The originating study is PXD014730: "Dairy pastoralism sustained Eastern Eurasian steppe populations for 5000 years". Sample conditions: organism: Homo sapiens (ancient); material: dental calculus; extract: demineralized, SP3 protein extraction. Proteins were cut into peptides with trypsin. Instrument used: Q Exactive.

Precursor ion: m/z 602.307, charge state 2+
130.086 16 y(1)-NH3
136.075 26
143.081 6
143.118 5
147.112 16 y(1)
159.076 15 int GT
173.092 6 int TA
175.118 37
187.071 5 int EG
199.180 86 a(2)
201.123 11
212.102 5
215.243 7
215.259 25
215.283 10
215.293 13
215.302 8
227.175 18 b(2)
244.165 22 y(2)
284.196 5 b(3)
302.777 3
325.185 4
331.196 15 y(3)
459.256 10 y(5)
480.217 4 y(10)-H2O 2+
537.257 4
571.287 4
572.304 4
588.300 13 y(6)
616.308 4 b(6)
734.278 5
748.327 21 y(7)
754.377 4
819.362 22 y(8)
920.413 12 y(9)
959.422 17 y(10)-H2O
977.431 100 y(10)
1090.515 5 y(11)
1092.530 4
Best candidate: LIGTAC[+57.0215]EGASPK (prob. 0.99)
Modified residues: carbamidomethylation on C6 | Chemical formula: C50H86N14O18S